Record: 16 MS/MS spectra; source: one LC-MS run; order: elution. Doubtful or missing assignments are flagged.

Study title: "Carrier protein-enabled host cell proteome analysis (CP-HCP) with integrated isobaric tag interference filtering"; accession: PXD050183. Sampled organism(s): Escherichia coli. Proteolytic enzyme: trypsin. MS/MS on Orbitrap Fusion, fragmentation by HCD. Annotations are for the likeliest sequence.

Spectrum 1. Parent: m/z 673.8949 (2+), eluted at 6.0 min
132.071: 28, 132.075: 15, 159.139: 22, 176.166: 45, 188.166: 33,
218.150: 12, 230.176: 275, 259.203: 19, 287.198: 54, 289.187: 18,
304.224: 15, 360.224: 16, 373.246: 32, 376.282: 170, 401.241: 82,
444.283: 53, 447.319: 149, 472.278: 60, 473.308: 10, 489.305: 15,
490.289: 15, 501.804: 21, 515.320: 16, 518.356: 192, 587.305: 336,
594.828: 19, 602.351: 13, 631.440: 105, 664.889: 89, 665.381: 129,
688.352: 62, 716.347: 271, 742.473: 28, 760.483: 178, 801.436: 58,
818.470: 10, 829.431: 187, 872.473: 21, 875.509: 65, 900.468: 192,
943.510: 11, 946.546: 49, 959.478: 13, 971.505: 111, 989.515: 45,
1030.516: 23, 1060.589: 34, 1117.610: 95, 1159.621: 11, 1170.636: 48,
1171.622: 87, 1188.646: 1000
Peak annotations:
376.282  y1
447.319  y2
518.356  y3
631.440  y4
760.483  y5
875.509  y6
946.546  y7
1060.589  y8
287.198  b1
401.241  b2
472.278  b3
587.305  b4
716.347  b5
829.431  b6
900.468  b7
971.505  b8
742.473  y5-H2O
259.203  a1
373.246  a2
444.283  a3
688.352  a5
801.436  a6
872.473  a7
943.510  a8
664.889  parent-H2O++
665.381  parent-NH3++
ID: [TMT6plex]-GNADEIAAK[TMT6plex] [0.99]
Modifications: a TMT 6/10/11-plex tag on the N-terminus and a TMT 6/10/11-plex tag on K9
Theoretical neutral mass: 1345.7607 Da
Intensity explained: 59%
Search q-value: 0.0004
From protein: 2,3-bisphosphoglycerate-dependent phosphoglycerate mutase (gpmA, P62709)
Location: 231-239
Observed mass: 1345.775 Da

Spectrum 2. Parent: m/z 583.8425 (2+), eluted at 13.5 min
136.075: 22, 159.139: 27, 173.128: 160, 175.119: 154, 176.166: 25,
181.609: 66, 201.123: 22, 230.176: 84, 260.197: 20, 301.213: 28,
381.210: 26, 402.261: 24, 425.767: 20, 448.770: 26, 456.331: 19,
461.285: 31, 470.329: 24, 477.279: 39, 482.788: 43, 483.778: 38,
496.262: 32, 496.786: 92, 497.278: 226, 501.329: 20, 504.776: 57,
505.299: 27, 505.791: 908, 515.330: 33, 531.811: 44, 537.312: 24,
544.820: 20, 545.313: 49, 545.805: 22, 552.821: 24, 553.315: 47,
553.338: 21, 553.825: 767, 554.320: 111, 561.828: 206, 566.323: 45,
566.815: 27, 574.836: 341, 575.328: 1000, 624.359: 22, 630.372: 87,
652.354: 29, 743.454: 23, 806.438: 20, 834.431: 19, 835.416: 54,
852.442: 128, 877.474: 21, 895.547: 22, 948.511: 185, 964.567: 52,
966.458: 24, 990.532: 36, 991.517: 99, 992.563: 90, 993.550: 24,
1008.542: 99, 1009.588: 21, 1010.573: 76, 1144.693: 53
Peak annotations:
175.119  y1
515.330  y4
301.213  b1
402.261  b2
501.329  b3
652.354  b4
992.563  b7
624.359  a4
964.567  a7
574.836  parent-H2O++
575.328  parent-NH3++
ID: [TMT6plex]-ATVELLNR and a sodium ion in place of a proton (+21.982 Da), position not fixed by the fragments [0.30]
Observed mass: 1165.670 Da

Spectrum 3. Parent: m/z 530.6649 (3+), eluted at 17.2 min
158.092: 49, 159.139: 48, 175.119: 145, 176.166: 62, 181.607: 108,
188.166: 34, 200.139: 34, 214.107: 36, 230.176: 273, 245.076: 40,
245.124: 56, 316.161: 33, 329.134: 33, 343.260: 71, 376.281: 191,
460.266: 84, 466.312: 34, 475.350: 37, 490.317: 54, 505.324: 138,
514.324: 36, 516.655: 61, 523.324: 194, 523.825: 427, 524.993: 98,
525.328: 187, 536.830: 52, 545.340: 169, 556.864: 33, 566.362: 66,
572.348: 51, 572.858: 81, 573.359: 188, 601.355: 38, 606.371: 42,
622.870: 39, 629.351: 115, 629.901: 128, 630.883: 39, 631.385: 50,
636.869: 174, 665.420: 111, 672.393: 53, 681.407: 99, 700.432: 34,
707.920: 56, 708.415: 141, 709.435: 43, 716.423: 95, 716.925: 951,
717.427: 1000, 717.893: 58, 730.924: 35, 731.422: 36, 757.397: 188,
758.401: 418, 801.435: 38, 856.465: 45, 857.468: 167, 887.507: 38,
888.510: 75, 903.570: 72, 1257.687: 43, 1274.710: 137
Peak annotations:
175.119  y1
545.340  y5
460.266  b2
523.324  b5++
572.858  b6++
708.415  b9++
158.092  y1-NH3
245.124  y2-NH3
316.161  y3-NH3
556.864  y8-H2O++
524.993  parent-NH3+++
525.328  parent-NH3+++ M+1
ID: [TMT6plex]-TEIK[TMT6plex]DVLASR [0.35]
Observed mass: 1588.973 Da

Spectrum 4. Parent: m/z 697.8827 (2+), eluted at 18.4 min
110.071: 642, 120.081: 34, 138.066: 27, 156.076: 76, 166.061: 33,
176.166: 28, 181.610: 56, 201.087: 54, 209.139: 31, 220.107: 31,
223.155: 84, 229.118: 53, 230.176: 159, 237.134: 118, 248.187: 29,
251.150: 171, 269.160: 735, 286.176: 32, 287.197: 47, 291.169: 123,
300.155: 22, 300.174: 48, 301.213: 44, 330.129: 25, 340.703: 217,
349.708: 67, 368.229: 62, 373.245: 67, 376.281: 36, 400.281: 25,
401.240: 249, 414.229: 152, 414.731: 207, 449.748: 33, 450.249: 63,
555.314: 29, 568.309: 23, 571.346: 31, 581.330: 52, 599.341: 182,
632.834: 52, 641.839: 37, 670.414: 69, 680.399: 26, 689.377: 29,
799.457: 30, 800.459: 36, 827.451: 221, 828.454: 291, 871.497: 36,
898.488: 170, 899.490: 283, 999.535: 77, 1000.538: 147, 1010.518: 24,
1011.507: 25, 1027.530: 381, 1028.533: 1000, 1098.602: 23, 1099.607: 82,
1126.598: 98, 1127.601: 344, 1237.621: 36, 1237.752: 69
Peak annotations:
269.160  y2
368.229  y3
568.309  y5
401.240  b2
599.341  b4
827.451  b6
898.488  b7
1027.530  b8
1126.598  b9
251.150  y2-H2O
581.330  b4-H2O
680.399  b5-H2O
1010.518  b8-NH3
373.245  a2
571.346  a4
799.457  a6
999.535  a8
1098.602  a9
689.377  parent-NH3++
300.155  int. VEA
330.129  int. EAE
110.071  H immonium
ID: [TMT6plex]-GNPTVEAEVHL [0.99]
Modifications: a TMT 6/10/11-plex tag on the N-terminus
Theoretical neutral mass: 1393.7404 Da
Intensity explained: 43%
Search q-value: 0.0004
From protein: Enolase (eno, P0A6Q1)
Location: 17-27
Observed mass: 1393.751 Da

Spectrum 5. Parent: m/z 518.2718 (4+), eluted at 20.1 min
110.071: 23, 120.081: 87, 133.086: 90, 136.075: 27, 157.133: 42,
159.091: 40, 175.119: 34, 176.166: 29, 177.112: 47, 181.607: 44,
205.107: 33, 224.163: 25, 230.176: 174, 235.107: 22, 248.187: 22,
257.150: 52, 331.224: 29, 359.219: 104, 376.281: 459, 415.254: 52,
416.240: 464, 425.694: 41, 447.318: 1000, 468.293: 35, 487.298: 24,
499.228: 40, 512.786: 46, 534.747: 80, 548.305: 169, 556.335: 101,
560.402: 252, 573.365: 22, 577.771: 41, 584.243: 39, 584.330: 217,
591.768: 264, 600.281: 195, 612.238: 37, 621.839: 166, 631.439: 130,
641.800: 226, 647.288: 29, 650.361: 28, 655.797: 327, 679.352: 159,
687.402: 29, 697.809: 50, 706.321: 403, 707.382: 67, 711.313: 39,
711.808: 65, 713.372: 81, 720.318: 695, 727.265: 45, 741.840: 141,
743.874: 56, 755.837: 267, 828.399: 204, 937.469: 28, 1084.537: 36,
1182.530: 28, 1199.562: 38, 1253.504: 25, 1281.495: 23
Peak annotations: nothing assigned
ID: unidentified
Observed mass: 2069.058 Da

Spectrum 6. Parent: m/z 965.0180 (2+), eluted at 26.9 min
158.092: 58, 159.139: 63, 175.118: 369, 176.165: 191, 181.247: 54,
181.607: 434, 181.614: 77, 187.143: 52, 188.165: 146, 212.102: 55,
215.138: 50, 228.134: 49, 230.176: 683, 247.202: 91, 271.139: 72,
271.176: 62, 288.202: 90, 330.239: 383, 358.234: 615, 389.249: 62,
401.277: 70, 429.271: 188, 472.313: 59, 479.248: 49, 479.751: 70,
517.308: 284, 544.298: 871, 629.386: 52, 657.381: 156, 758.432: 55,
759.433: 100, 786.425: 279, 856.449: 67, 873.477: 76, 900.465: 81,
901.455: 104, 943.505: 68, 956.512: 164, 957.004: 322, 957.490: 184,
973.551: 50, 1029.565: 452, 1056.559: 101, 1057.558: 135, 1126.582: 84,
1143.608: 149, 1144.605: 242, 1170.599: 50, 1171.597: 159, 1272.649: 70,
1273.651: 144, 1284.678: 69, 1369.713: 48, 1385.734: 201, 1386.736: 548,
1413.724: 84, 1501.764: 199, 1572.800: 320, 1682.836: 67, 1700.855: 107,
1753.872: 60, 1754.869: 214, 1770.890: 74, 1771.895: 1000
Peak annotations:
175.118  y1
288.202  y2
389.249  y3
517.308  y4
759.433  y6
873.477  y7
1029.565  y9
1143.608  y10
1272.649  y11
1385.734  y12
544.298  b3
657.381  b4
786.425  b5
900.465  b6
957.490  b7
1056.559  b8
1170.599  b9
158.092  y1-NH3
271.176  y2-NH3
856.449  y7-NH3
1126.582  y10-NH3
187.143  int. TI-CO
215.138  int. TI
228.134  int. NL
271.139  int. NGV
ID: [TMT6plex]-QADLENGVNLEQTIR [0.99]
Modifications: a TMT 6/10/11-plex tag on the N-terminus
Theoretical neutral mass: 1928.0166 Da
Intensity explained: 35%
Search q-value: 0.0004
From protein: Formate acetyltransferase 1 (pflB, P09373)
Location: 205-219
Observed mass: 1928.021 Da

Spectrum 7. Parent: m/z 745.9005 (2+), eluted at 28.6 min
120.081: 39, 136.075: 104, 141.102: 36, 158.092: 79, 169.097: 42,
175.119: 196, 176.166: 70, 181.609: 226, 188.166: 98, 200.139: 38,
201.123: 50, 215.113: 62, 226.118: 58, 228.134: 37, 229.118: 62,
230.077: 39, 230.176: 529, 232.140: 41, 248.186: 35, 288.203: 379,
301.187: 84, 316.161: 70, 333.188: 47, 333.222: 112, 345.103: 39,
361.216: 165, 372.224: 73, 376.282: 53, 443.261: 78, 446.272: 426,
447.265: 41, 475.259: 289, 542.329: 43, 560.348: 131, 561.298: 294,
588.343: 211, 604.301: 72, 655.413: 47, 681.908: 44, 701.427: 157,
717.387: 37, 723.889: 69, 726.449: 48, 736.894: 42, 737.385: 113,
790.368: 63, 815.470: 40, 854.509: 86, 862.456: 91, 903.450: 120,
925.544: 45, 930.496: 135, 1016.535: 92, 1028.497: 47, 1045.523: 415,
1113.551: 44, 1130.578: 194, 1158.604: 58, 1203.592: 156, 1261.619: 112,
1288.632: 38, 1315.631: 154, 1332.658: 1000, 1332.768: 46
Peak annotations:
175.119  y1
232.140  y2
333.188  y3
446.272  y4
561.298  y5
790.368  y7
903.450  y8
1016.535  y9
1130.578  y10
475.259  b2
588.343  b3
701.427  b4
815.470  b5
930.496  b6
1045.523  b7
1158.604  b8
158.092  y1-NH3
215.113  y2-NH3
316.161  y3-NH3
1113.551  y10-NH3
1028.497  b7-NH3
560.348  a3
736.894  parent-H2O++
737.385  parent-NH3++
200.139  int. NI-CO
201.123  int. DI-CO
228.134  int. NI
229.118  int. DI
230.077  int. ND
345.103  int. NDD
ID: [TMT6plex]-MNIINDDITGR [0.99]
Modifications: a TMT 6/10/11-plex tag on the N-terminus
Theoretical neutral mass: 1489.7762 Da
Intensity explained: 46%
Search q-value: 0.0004
From protein: Protein/nucleic acid deglycase HchA (hchA, Q8XB78)
Location: 240-250
Observed mass: 1489.786 Da

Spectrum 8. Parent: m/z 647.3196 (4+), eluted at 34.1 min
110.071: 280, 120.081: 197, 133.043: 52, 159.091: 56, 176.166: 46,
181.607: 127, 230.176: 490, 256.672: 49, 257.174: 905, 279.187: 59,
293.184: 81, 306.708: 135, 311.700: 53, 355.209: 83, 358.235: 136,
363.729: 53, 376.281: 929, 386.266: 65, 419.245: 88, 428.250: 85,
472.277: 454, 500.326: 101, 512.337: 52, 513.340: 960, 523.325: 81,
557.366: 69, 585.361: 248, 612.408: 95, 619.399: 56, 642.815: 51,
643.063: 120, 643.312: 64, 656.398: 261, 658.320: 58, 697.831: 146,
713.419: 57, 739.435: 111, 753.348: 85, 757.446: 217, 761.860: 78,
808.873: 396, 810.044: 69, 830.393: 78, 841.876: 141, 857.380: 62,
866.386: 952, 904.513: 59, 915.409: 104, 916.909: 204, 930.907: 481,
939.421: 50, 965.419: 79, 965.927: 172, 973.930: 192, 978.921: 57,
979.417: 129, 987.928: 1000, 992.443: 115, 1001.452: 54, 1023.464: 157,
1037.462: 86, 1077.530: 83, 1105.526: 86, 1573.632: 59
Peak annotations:
376.281  y1
513.340  y2
257.174  y2++
612.408  y3
306.708  y3++
363.729  y4++
428.250  y5++
697.831  y9++
761.860  y10++
841.876  y11++
915.409  y12++
965.927  y13++
1001.452  y14++
358.235  b1
472.277  b2
585.361  b3
656.398  b4
757.446  b5
904.513  b6
355.209  y4-NH3++
419.245  y5-H2O++
753.348  y10-NH3++
992.443  y14-H2O++
739.435  b5-H2O
557.366  a3
642.815  parent-H2O++++
643.063  parent-NH3++++
110.071  H immonium
120.081  F immonium
133.043  C(cam) immonium
159.091  W immonium
643.312  parent-NH3++++ M+1
ID: [TMT6plex]-QNLATFC[Carbamidomethyl]QTWDDENVHK[TMT6plex], carrying a sodium ion in place of a proton (+21.982 Da) at an undetermined site [0.90]
Observed mass: 2585.249 Da

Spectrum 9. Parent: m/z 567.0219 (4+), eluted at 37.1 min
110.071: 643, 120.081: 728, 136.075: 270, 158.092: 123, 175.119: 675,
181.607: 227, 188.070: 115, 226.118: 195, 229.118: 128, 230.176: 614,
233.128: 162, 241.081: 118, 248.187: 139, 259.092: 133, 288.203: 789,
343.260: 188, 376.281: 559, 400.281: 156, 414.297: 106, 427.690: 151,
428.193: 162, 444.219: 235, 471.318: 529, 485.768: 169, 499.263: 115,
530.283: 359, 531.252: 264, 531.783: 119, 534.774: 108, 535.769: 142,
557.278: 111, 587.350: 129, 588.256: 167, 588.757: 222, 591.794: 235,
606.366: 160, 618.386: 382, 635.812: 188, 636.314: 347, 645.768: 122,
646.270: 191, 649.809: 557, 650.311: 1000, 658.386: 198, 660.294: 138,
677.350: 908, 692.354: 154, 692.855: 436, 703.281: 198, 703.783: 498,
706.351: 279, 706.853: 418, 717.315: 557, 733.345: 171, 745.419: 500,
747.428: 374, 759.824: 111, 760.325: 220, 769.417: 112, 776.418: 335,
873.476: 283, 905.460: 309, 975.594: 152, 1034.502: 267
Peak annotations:
175.119  y1
444.219  y4
531.252  y5
660.294  y6
717.315  y7
427.690  y8++
645.768  y12++
703.281  y13++
759.824  y14++
618.386  b4
747.428  b5
158.092  y1-NH3
110.071  H immonium
120.081  F immonium
428.193  y8++ M+1
646.270  y12++ M+1
ID: [TMT6plex]-IGAFEIDDGELHGESPGDR with a sodium ion in place of a proton (+21.982 Da); the site is not settled [0.90]
From protein: Uncharacterized protein YebV (yebV, P64503)
Location: 7-25
Observed mass: 2264.058 Da

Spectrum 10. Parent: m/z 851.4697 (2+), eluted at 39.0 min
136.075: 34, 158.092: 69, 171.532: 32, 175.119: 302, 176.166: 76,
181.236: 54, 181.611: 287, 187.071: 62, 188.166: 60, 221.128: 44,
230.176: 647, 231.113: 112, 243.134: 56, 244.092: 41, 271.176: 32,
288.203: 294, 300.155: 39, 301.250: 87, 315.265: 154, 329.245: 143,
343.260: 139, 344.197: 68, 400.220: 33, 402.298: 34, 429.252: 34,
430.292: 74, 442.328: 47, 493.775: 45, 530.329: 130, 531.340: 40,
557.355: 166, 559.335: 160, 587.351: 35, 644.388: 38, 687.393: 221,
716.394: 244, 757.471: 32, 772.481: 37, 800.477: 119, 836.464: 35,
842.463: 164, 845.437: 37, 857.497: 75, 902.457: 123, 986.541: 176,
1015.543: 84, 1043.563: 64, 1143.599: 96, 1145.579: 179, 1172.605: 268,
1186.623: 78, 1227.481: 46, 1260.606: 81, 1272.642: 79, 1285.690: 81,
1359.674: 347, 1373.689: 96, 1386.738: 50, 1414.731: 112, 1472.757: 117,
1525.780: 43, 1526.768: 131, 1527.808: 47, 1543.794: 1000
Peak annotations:
175.119  y1
288.203  y2
530.329  y4
716.394  y6
845.437  y7
902.457  y8
1015.543  y9
1143.599  y10
1272.642  y11
1359.674  y12
343.260  b1
430.292  b2
559.335  b3
687.393  b4
800.477  b5
857.497  b6
986.541  b7
1043.563  b8
1172.605  b9
1285.690  b10
1414.731  b11
1527.808  b12
158.092  y1-NH3
271.176  y2-NH3
400.220  y3-NH3
315.265  a1
402.298  a2
531.340  a3
772.481  a5
1386.738  a11
842.463  parent-H2O++
187.071  int. GE
243.134  int. EI
244.092  int. GEG
300.155  int. LGE
ID: [TMT6plex]-LSEQLGEGEIELR [0.99]
Modifications: a TMT 6/10/11-plex tag on the N-terminus
Theoretical neutral mass: 1700.9148 Da
Intensity explained: 51%
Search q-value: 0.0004
From protein: Probable ketoamine kinase YniA (yniA, P58065)
Location: 9-21
Observed mass: 1700.925 Da

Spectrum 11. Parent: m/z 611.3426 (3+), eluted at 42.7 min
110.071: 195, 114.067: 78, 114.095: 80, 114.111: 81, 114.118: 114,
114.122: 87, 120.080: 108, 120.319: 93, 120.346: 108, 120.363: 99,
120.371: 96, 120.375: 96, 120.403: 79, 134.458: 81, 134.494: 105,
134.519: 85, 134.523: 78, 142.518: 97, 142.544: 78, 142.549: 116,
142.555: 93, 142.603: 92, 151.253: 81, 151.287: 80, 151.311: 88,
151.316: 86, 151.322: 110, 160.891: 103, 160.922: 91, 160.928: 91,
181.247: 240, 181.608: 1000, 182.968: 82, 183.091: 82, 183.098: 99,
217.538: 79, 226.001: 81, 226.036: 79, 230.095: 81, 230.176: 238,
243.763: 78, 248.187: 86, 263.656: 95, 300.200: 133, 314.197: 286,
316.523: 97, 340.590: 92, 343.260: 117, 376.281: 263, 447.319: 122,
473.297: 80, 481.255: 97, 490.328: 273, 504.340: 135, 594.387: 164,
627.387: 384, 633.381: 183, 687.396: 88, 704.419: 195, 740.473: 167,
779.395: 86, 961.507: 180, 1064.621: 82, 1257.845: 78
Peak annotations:
376.281  y1
504.340  y2
633.381  y3
704.419  y4
961.507  y6
481.255  y6++
343.260  b1
490.328  b2
627.387  b3
314.197  b3++
740.473  b4
687.396  y4-NH3
110.071  H immonium
120.080  F immonium
ID: [TMT6plex]-IFHLMPC[Carbamidomethyl]AEQK[TMT6plex] [0.99]
Modifications: a TMT 6/10/11-plex tag on the N-terminus, carbamidomethylation on C7 and a TMT 6/10/11-plex tag on K11
Theoretical neutral mass: 1830.9890 Da
Intensity explained: 31%
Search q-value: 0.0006
From protein: CDP-diacylglycerol--serine O-phosphatidyltransferase PssA (pssA, P23830)
Location: 256-266
Observed mass: 1831.006 Da

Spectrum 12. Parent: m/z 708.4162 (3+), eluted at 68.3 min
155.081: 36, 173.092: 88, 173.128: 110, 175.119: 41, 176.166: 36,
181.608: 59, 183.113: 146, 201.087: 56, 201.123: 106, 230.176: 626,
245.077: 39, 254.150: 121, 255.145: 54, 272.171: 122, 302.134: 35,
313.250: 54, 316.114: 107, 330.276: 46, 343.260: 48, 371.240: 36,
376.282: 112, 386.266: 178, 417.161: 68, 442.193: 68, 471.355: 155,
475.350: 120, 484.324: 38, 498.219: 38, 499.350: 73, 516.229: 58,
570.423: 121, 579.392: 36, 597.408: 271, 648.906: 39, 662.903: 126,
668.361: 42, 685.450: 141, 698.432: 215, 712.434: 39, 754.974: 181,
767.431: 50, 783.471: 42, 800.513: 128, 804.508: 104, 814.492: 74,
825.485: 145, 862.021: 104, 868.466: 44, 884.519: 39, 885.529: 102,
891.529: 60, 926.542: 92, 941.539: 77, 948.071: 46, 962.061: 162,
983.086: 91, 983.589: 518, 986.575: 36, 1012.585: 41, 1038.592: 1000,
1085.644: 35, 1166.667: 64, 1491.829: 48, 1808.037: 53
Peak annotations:
175.119  y1
272.171  y2
371.240  y3
484.324  y4
597.408  y5
712.434  y6
783.471  y7
884.519  y8
941.539  y9
1038.592  y10
698.432  y11++
754.974  y12++
804.508  y13++
862.021  y14++
962.061  y16++
1012.585  y17++
201.123  b2
516.229  b5
1085.644  b8
926.542  b16++
255.145  y2-NH3
183.113  b2-H2O
254.150  b3-H2O
498.219  b5-H2O
173.128  a2
155.081  int. PG
173.092  int. TA
201.087  int. AE
245.077  int. ED
302.134  int. TAE
316.114  int. AED
417.161  int. TAED
442.193  int. PGTAD
ID: VTAEDVLK[TMT6plex]PGTADILVPR [0.99]
Modifications: a TMT 6/10/11-plex tag on K8
Theoretical neutral mass: 2122.2201 Da
Intensity explained: 52%
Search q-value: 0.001
From protein: DNA-directed RNA polymerase subunit beta' (rpoC, P0A8T8)
Location: 843-860
Observed mass: 2122.227 Da

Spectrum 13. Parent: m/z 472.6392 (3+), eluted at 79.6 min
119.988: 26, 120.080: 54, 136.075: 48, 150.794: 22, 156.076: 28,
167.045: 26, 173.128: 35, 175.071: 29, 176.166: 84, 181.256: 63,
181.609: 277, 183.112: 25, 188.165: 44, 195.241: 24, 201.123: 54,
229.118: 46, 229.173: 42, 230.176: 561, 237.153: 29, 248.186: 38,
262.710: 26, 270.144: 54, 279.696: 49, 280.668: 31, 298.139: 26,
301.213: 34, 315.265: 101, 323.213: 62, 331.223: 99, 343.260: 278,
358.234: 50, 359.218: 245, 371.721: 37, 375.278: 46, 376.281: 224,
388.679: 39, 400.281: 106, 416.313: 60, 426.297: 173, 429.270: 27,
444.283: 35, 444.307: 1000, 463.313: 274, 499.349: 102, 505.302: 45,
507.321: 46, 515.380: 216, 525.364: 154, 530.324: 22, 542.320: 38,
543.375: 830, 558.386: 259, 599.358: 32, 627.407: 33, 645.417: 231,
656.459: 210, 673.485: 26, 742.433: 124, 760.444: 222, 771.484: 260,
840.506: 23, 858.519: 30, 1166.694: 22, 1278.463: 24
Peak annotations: nothing assigned
ID: no confident match
Observed mass: 1414.896 Da

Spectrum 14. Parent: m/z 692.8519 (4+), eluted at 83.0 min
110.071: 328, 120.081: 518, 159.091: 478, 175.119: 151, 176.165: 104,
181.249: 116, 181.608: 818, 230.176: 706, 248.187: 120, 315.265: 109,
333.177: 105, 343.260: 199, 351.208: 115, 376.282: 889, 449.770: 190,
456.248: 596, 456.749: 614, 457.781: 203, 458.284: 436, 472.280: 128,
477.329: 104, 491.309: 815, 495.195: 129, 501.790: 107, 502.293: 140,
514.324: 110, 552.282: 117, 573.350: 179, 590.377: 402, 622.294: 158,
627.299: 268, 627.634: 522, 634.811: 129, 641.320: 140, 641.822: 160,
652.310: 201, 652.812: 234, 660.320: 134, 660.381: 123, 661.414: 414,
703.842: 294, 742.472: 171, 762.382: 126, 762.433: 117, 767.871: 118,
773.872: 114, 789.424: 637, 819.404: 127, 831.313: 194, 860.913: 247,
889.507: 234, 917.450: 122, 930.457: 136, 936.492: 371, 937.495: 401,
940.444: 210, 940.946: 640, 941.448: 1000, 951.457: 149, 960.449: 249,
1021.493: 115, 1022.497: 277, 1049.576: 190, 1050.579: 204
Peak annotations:
376.282  y1
491.309  y2
590.377  y3
661.414  y4
889.507  y6
634.811  y9++
343.260  b1
573.350  b3
660.381  b4
789.424  b5
936.492  b6
1049.576  b7
940.444  b13++
315.265  a1
110.071  H immonium
120.081  F immonium
159.091  W immonium
937.495  b6 M+1
1050.579  b7 M+1
ID: [TMT6plex]-ITESEFLWQHNQDPMAVDK[TMT6plex] with a sodium ion in place of a proton (+21.982 Da); the site is not settled [0.90]
From protein: Transaldolase B (talB, P0A871)
Location: 276-294
Observed mass: 2767.378 Da

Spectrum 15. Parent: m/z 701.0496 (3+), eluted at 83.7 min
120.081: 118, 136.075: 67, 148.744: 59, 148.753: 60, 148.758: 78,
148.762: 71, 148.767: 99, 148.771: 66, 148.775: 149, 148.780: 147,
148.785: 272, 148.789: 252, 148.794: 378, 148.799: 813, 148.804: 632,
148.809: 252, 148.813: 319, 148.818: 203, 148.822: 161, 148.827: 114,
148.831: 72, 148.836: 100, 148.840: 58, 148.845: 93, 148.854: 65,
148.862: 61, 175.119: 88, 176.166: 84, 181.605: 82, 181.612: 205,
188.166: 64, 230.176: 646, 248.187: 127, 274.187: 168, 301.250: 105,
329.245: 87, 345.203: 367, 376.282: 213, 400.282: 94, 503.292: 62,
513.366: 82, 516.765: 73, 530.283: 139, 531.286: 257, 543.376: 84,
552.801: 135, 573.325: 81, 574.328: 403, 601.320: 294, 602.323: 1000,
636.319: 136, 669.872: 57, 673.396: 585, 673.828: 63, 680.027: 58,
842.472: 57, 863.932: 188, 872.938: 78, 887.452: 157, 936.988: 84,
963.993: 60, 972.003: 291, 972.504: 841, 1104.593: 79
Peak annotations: nothing assigned
ID: unidentified
Observed mass: 2100.127 Da

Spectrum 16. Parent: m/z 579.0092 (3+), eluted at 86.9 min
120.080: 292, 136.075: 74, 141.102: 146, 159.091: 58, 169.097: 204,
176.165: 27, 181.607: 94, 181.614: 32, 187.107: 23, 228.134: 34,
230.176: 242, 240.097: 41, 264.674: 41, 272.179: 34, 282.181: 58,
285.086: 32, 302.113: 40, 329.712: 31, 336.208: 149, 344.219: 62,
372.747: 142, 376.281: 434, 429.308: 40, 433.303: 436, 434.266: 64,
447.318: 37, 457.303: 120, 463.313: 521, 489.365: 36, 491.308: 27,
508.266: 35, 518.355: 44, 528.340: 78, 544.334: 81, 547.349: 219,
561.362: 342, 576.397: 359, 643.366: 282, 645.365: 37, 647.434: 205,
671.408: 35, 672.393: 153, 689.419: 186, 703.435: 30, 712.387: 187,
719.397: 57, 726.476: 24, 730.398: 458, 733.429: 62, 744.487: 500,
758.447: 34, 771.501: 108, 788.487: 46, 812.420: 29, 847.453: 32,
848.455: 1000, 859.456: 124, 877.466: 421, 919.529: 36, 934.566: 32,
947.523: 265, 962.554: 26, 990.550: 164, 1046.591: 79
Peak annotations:
376.281  y1
433.303  y2
561.362  y3
689.419  y4
788.487  y5
434.266  b2
547.349  b3
733.429  b4
848.455  b5
947.523  b6
1046.591  b7
544.334  y3-NH3
671.408  y4-H2O
672.393  y4-NH3
919.529  a6
120.080  F immonium
159.091  W immonium
ID: [TMT6plex]-FGLWDVVQQGK[TMT6plex] [0.99]
Modifications: a TMT 6/10/11-plex tag on the N-terminus and a TMT 6/10/11-plex tag on K11
Theoretical neutral mass: 1733.9870 Da
Intensity explained: 41%
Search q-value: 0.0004
From protein: Autoinducer 2-binding protein LsrB (lsrB, Q8XAY9)
Location: 263-273
Observed mass: 1734.006 Da